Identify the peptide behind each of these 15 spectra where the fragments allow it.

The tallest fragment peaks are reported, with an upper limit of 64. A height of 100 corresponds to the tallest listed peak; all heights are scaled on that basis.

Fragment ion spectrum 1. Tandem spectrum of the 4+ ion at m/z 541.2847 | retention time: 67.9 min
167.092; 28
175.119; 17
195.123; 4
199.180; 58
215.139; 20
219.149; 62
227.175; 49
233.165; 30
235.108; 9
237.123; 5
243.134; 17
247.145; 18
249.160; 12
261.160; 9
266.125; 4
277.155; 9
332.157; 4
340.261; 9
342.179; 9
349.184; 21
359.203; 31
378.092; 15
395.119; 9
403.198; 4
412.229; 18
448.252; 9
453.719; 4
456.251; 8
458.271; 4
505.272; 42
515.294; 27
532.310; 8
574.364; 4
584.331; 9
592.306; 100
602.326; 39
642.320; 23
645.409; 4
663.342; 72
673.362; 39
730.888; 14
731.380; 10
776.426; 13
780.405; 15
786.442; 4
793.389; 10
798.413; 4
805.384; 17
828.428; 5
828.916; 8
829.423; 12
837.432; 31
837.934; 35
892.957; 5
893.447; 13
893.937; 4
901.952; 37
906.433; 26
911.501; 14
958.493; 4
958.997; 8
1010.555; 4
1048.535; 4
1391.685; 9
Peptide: VFLENVIRDAVTYTEH[Carbamidomethyl]AK 0.70
Ions assigned: 219.149 (a2) | 247.145 (b2) | 403.198 (y6++) | 412.229 (y3) | 453.719 (y7++) | 642.320 (y5) | 730.888 (y12++) | 780.405 (y13++) | 805.384 (y6) | 828.428 (y14-H2O++) | 828.916 (y14-NH3++) | 829.423 (y14-NH3++ 13C) | 837.432 (y14++) | 837.934 (y14++ 13C) | 892.957 (y15-H2O++) | 893.447 (y15-NH3++) | 901.952 (y15++) | 906.433 (y7) | 958.493 (y16++) | 958.997 (y16++ 13C)

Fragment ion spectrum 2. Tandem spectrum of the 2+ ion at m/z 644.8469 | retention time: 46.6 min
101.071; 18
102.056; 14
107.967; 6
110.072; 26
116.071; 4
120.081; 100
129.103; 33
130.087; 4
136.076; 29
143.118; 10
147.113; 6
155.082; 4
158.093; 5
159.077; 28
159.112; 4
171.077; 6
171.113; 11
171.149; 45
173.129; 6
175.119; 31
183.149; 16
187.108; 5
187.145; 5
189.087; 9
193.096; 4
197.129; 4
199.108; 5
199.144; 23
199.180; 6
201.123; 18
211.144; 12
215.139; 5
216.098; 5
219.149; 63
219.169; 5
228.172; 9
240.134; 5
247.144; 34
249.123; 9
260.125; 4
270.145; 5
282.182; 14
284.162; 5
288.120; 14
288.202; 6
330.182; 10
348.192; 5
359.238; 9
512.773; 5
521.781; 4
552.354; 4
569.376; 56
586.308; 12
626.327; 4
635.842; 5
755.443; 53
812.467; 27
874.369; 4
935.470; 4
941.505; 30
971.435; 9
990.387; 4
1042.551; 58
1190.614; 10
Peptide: VFTE[Carbamidomethyl]GEPLALR 0.40; alternatively VFTEGE[Carbamidomethyl]PLALR 0.35
Ions assigned under the best match: 102.056 (imm(E)) | 120.081 (imm(F)) | 158.093 (y1-NH3) | 175.119 (y1) | 183.149 (internal PL-CO) | 211.144 (internal PL) | 219.149 (a2) | 247.144 (b2) | 249.123 (internal FT) | 260.125 (internal TE[Carbamidomethyl]-CO) | 282.182 (internal PLA) | 288.120 (internal TE[Carbamidomethyl]) | 288.202 (y2) | 330.182 (b3-H2O) | 348.192 (b3) | 359.238 (y3) | 512.773 (y9-H2O++) | 521.781 (y9++) | 552.354 (y5-NH3) | 569.376 (y5) | 586.308 (y10-H2O++) | 635.842 (prec-H2O++) | 755.443 (y7) | 941.505 (y8) | 1042.551 (y9)

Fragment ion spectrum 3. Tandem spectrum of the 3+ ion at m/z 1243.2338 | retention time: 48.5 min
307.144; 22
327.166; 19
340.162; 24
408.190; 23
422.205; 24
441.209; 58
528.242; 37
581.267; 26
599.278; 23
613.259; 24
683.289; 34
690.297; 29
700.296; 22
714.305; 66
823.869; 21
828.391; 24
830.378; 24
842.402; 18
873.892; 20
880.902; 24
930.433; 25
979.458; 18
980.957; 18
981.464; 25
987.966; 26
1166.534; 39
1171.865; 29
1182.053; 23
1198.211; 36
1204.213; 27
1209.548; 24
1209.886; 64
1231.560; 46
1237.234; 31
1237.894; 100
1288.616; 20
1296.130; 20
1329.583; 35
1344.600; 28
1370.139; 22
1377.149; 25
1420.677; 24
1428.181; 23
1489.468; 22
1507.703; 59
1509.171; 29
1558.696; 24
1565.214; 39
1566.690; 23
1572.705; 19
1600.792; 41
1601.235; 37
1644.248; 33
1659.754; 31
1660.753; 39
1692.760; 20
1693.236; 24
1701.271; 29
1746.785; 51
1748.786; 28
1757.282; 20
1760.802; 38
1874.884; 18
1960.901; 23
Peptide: unidentified

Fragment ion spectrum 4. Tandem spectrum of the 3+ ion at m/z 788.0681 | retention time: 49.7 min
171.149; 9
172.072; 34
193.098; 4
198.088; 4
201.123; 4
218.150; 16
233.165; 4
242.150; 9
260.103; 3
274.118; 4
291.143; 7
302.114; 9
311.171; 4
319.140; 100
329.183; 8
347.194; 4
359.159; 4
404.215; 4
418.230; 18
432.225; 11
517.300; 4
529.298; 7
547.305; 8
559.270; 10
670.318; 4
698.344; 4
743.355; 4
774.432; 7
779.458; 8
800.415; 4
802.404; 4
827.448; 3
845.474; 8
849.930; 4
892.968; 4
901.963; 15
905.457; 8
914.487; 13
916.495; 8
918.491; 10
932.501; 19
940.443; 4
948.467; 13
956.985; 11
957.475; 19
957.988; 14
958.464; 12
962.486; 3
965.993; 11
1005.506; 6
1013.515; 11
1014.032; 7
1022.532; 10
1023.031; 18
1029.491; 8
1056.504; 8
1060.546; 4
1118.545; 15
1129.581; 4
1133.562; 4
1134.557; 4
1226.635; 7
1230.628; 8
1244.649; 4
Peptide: unknown

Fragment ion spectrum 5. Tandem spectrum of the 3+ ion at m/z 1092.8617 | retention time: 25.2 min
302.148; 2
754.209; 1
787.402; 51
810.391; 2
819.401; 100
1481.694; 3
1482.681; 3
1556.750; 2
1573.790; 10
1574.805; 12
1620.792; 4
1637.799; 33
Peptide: SPFETITDNTPFTSVNHMVLDSIYFSRR picked at isotope +2 0.20; alternatively SPFETITDN[Deamidated]TPFTSVNHMVLDSIYFSRR picked at isotope +1 0.20; alternatively KSVDIVSSHWDLNHTHPSAC[Carbamidomethyl]QGQRLFEK 0.05
Ions assigned under the best match: 819.401 (y13++) | 1620.792 (y13-NH3) | 1637.799 (b15)

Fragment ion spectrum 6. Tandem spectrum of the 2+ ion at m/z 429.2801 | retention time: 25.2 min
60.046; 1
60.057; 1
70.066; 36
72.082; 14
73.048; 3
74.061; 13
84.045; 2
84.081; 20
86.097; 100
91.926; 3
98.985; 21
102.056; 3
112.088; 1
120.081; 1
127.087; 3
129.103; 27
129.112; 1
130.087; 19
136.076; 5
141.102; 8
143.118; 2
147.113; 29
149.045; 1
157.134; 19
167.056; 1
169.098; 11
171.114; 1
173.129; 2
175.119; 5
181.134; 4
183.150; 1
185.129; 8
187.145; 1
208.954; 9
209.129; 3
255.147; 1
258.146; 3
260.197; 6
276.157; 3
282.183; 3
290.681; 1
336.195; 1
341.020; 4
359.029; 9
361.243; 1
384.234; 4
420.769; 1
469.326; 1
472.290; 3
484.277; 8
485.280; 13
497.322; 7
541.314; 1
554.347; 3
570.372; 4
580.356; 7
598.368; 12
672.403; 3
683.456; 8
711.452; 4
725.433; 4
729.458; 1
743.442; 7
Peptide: [Acetyl]-GKRLTLK 0.75; alternatively GK[Acetyl]RLTLK 0.05
Ions assigned under the best match: 74.061 (imm(T)) | 84.081 (imm(K-NH3)) | 86.097 (imm(L/I)) | 112.088 (imm(R-NH3)) | 129.103 (y1-H2O) | 129.112 (imm(R)) | 130.087 (y1-NH3) | 147.113 (y1) | 260.197 (y2) | 290.681 (b5-H2O++) | 361.243 (y3) | 384.234 (b3) | 420.769 (prec-NH3++) | 469.326 (a4) | 497.322 (b4) | 570.372 (a5) | 580.356 (b5-H2O) | 598.368 (b5) | 683.456 (a6) | 711.452 (b6)

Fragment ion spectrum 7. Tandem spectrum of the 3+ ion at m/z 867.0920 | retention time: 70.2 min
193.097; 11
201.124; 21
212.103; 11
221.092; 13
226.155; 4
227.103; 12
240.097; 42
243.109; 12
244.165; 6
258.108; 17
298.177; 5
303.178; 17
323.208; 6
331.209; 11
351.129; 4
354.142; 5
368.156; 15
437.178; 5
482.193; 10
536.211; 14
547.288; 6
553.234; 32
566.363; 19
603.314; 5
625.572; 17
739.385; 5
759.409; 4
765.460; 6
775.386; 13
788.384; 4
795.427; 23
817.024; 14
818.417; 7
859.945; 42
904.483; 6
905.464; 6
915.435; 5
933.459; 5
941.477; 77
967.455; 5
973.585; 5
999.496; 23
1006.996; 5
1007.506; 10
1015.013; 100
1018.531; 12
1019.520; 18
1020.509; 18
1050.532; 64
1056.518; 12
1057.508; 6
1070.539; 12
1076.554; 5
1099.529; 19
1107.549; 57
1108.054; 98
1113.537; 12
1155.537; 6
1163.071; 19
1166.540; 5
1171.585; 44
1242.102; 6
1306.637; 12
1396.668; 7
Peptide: EQQNAFYEILHLPNLNEEQRN 0.90
Theoretical neutral mass: 2598.2463 Da
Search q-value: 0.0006
Residues the ladder does not order: E1-Q2, I9-L12, P13-N21
Ions assigned: 212.103 (internal PN) | 240.097 (b2-H2O) | 243.109 (internal QN) | 258.108 (b2) | 368.156 (b3-H2O) | 553.234 (b5-H2O) | 795.427 (y13++) | 859.945 (y14++) | 941.477 (y15++) | 1015.013 (y16++) | 1050.532 (y17++) | 1107.549 (y18++) | 1108.054 (y18++ 13C) | 1113.537 (y9) | 1163.071 (y19-NH3++) | 1171.585 (y19++)

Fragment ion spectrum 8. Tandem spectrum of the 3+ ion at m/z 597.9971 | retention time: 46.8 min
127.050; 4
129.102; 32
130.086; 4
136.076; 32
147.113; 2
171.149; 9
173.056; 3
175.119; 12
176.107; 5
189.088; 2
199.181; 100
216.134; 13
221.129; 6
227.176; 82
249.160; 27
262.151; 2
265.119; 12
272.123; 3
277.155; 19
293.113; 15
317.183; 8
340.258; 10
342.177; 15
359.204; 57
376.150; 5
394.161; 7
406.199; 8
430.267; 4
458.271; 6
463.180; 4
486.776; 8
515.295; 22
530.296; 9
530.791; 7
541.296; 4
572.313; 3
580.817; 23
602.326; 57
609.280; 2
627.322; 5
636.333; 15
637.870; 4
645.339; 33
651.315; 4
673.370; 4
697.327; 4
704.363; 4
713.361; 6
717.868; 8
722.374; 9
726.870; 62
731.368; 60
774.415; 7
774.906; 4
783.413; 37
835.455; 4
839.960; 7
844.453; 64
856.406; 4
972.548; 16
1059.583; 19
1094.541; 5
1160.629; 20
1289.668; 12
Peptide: LLIYK[Carboxymethyl]ASTLESGVPSR 0.70
Ions assigned: 136.076 (imm(Y)) | 175.119 (y1) | 189.088 (internal ST) | 199.181 (a2) | 221.129 (y4-NH3++) | 227.176 (b2) | 249.160 (internal IY-CO) | 262.151 (y2) | 277.155 (internal IY) | 340.258 (b3) | 342.177 (y3-NH3) | 359.204 (y3) | 458.271 (y4) | 515.295 (y5) | 602.326 (y6) | 636.333 (y12-H2O++) | 645.339 (y12++) | 713.361 (y7-H2O) | 717.868 (y13-H2O++) | 726.870 (y13++) | 731.368 (y7) | 774.415 (y14-H2O++) | 774.906 (y14-NH3++) | 783.413 (y14++) | 839.960 (y15++) | 844.453 (y8) | 1289.668 (y12)

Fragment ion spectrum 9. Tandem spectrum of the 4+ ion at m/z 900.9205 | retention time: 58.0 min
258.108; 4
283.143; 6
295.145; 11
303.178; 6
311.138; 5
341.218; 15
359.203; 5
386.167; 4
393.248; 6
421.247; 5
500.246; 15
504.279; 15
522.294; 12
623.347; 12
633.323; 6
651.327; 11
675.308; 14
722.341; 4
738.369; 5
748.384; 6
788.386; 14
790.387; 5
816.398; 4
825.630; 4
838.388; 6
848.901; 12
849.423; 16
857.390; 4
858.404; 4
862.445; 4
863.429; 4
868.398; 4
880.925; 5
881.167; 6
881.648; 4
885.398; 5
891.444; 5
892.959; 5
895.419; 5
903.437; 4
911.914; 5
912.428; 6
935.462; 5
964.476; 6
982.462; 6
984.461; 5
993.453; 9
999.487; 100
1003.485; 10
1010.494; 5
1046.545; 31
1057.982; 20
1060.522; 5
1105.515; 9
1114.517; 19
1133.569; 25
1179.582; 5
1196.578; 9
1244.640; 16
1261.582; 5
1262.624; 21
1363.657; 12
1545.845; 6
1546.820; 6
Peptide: ADAQQNKFN[Deamidated]KDQQSAFYEILNM[Oxidation]PNLNEEQR 0.45; alternatively ADAQQN[Deamidated]KFNKDQQSAFYEILNM[Oxidation]PNLNEEQR 0.15; alternatively ADAQQ[Deamidated]NKFNKDQQSAFYEILNM[Oxidation]PNLNEEQR 0.10; alternatively ADAQQNKFNKDQQ[Deamidated]SAFYEILNM[Oxidation]PNLNEEQR 0.05
Ions assigned under the best match: 258.108 (b3) | 283.143 (internal FY-CO) | 303.178 (y2) | 311.138 (internal FY) | 341.218 (internal ILN) | 386.167 (b4) | 500.246 (y8++) | 675.308 (y5) | 788.386 (y6) | 838.388 (b15++) | 880.925 (y14-H2O++) | 885.398 (y7-NH3) | 903.437 (b8) | 911.914 (b16++) | 982.462 (y8-NH3) | 993.453 (b17++) | 999.487 (y8) | 1057.982 (b18++) | 1105.515 (b19-H2O++) | 1114.517 (b19++) | 1261.582 (b11)

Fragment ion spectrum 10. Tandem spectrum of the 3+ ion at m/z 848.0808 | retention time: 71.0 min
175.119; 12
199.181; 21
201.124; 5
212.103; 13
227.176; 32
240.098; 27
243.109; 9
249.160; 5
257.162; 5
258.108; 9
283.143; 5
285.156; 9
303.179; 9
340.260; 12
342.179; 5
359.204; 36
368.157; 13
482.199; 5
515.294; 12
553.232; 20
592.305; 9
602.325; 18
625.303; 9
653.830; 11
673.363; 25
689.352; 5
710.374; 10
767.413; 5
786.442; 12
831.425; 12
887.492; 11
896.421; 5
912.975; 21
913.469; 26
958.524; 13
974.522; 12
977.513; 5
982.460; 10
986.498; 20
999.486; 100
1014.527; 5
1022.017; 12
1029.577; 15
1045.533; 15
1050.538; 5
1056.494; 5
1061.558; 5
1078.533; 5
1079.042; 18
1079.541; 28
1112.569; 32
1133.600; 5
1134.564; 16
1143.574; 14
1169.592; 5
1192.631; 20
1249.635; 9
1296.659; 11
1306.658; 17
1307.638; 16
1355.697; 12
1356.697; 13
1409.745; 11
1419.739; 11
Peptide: EQQNAFYEILH[Carbamidomethyl]LPNLNEEQR 0.75
Ions assigned: 175.119 (y1) | 199.181 (internal IL-CO) | 212.103 (internal PN) | 227.176 (internal IL) | 240.098 (b2-H2O) | 243.109 (internal QN) | 258.108 (b2) | 303.179 (y2) | 342.179 (internal NLN) | 368.157 (b3-H2O) | 482.199 (b4-H2O) | 553.232 (b5-H2O) | 653.830 (y10++) | 710.374 (y11++) | 831.425 (y13++) | 912.975 (y14++) | 913.469 (y14++ 13C) | 982.460 (y8-NH3) | 986.498 (y15++) | 999.486 (y8) | 1022.017 (y16++) | 1079.042 (y17++) | 1079.541 (y17++ 13C) | 1112.569 (y9) | 1134.564 (y18-NH3++) | 1306.658 (y10) | 1419.739 (y11)

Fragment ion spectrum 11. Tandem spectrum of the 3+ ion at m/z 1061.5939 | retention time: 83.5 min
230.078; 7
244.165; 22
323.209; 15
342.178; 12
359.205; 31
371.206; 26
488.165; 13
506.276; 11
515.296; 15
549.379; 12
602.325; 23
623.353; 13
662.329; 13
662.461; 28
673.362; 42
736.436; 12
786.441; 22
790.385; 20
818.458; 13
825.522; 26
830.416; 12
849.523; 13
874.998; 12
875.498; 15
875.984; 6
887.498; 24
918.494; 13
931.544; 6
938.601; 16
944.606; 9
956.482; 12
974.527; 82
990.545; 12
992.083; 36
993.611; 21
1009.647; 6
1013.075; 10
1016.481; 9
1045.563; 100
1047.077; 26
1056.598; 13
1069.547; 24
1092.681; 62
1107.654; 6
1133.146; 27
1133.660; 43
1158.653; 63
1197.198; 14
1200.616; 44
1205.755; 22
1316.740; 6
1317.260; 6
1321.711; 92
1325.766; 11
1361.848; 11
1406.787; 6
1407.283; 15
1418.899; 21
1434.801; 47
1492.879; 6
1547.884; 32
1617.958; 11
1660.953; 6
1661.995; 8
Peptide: LAWFQQ[Deamidated]KPGQPPKLLIYKASTLASGVPSR 0.40; alternatively LAWFQ[Deamidated]QKPGQPPKLLIYKASTLASGVPSR 0.30; alternatively LAWFQQKPGQ[Deamidated]PPKLLIYKASTLASGVPSR 0.15; alternatively LAWFQQKPGQPPKLLIYKASTLASGVPSR picked at isotope +1 0.05
Ions assigned under the best match: 323.209 (internal PPK) | 342.178 (y3-NH3) | 359.205 (y3) | 371.206 (b3) | 515.296 (y5) | 549.379 (internal PPKLL) | 602.325 (y6) | 662.461 (internal PPKLLI) | 673.362 (y7) | 786.441 (y8) | 887.498 (y9) | 974.527 (y10) | 1045.563 (y11) | 1406.787 (y26++) | 1407.283 (y26++ 13C)

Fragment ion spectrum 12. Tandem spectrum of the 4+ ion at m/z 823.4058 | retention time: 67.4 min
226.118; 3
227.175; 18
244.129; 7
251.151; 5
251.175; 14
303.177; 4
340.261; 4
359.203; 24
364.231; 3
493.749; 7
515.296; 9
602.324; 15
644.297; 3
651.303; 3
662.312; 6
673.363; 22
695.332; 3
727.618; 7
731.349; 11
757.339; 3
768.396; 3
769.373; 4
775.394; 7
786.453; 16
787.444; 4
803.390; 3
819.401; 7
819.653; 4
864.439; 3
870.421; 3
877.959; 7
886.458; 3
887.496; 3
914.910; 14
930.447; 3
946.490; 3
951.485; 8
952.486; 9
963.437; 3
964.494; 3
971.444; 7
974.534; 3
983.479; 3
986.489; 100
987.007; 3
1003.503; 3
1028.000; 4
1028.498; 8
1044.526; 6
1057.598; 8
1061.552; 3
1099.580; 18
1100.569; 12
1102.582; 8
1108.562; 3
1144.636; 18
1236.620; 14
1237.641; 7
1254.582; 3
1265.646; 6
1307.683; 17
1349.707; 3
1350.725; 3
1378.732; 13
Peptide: ADNKFNKEQQN[Deamidated]AFYEILHLPNLTEEQR 0.45; alternatively ADN[Deamidated]KFNKEQQNAFYEILHLPNLTEEQR 0.25; alternatively ADNKFN[Deamidated]KEQQNAFYEILHLPNLTEEQR 0.20
Ions assigned under the best match: 227.175 (internal IL) | 251.151 (internal LH) | 303.177 (y2) | 364.231 (internal ILH) | 493.749 (y8++) | 644.297 (y5-H2O) | 651.303 (b11-NH3++) | 662.312 (y5) | 695.332 (b12++) | 731.349 (b18+++) | 775.394 (y6) | 877.959 (y14++) | 914.910 (b15++) | 930.447 (b8-NH3) | 951.485 (y15++) | 971.444 (b16++) | 986.489 (y8) | 987.007 (y16++) | 1028.000 (b17++) | 1028.498 (b17++ 13C) | 1044.526 (y17++) | 1099.580 (y9) | 1108.562 (y18++) | 1236.620 (y10) | 1349.707 (y11)

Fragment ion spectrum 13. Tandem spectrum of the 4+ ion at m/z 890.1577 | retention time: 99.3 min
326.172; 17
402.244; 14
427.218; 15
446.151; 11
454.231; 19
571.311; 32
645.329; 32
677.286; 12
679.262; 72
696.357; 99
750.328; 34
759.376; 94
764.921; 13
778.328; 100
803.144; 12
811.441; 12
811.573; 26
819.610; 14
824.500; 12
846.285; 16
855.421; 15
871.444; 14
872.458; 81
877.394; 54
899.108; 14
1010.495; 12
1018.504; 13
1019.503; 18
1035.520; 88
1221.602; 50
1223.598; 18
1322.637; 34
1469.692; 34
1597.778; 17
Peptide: TPEVTC[Trioxidation]VVVDVSQDDPEVQFTWYINNEQVR 0.40
Ions assigned: 326.172 (internal PEV) | 402.244 (y3) | 427.218 (b4) | 446.151 (internal SQDD) | 454.231 (internal PEVQ) | 645.329 (y5) | 679.262 (b6) | 759.376 (y6) | 778.328 (b7) | 855.421 (y7-NH3) | 872.458 (y7) | 877.394 (b8) | 1010.495 (y16-H2O++) | 1018.504 (y8-NH3) | 1035.520 (y8) | 1221.602 (y9) | 1322.637 (y10) | 1597.778 (y12)

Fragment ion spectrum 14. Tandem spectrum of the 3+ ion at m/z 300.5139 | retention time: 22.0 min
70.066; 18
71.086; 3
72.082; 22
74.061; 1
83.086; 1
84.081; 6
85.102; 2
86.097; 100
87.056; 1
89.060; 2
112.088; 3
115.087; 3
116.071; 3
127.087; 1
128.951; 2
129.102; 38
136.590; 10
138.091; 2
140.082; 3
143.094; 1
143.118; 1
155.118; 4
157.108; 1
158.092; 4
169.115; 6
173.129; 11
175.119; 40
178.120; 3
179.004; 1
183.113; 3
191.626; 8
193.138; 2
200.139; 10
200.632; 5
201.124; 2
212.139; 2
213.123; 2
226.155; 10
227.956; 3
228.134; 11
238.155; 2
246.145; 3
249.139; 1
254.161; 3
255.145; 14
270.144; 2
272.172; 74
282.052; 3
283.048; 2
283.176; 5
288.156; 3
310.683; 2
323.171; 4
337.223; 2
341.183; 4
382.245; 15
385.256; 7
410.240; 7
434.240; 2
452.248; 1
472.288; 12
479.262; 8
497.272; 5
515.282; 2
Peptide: [Carbamidomethyl]-VATVSLPR 0.75
Ions assigned: 70.066 (imm(P)) | 72.082 (imm(V)) | 74.061 (imm(T)) | 86.097 (imm(L/I)) | 112.088 (imm(R-NH3)) | 129.102 (a1) | 136.590 (y2++) | 157.108 (y1-H2O) | 158.092 (y1-NH3) | 173.129 (internal TV-CO) | 175.119 (y1) | 183.113 (internal TV-H2O) | 200.139 (a2) | 201.124 (internal TV) | 228.134 (b2) | 254.161 (y2-H2O) | 255.145 (y2-NH3) | 270.144 (internal TVS-H2O) | 272.172 (y2) | 288.156 (internal TVS) | 385.256 (y3) | 410.240 (b4-H2O) | 472.288 (y4) | 497.272 (b5-H2O) | 515.282 (b5)

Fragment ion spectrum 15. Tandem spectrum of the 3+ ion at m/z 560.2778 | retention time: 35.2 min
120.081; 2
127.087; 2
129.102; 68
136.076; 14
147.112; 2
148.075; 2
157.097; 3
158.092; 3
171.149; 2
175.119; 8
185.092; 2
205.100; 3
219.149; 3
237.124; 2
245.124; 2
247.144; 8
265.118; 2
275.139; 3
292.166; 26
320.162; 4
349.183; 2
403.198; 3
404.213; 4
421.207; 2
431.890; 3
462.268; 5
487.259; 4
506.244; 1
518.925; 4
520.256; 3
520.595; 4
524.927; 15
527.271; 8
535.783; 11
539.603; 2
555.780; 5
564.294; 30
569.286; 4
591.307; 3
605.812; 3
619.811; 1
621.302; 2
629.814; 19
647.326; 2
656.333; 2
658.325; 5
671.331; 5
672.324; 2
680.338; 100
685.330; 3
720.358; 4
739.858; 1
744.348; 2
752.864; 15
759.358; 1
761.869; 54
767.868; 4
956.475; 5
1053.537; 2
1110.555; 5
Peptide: [Carbamidomethyl]-VYTMGPPREELSSR 0.85
Theoretical neutral mass: 1677.8145 Da
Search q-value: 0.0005
Residues the ladder does not order: P7-R8
Ions assigned: 129.102 (a1) | 136.076 (imm(Y)) | 157.097 (b1) | 158.092 (y1-NH3) | 175.119 (y1) | 237.124 (internal YT-CO) | 245.124 (y2-NH3) | 265.118 (internal YT) | 292.166 (a2) | 320.162 (b2) | 349.183 (y3) | 403.198 (b3-H2O) | 421.207 (b3) | 462.268 (y4) | 487.259 (y8++) | 527.271 (y9-NH3++) | 535.783 (y9++) | 555.780 (y10-NH3++) | 564.294 (y10++) | 591.307 (y5) | 621.302 (y11-NH3++) | 629.814 (y11++) | 671.331 (y12-H2O++) | 680.338 (y12++) | 720.358 (y6) | 744.348 (b13-NH3++) | 752.864 (b13++) | 761.869 (y13++) | 956.475 (y8-NH3) | 1053.537 (y9-NH3) | 1110.555 (y10-NH3)

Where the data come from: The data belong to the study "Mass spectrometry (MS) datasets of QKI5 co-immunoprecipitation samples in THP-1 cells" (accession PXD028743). The analysed material came from Homo sapiens. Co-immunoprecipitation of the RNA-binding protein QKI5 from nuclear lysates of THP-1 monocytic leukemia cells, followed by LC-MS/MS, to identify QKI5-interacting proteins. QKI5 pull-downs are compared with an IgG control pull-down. Nuclei isolated by subcellular fractionation, lysed in RIPA buffer, immunoprecipitated with anti-QKI5 or IgG plus protein A beads; eluates run on SDS-PAGE, bands excised, in-gel trypsin digestion, desalting; LC-MS/MS on Q Exactive. The sample: strain: THP-1; material: nuclear lysate; treatment: IgG control immunoprecipitation. Enzyme: trypsin. Instrument = Q Exactive; fragmentation = HCD.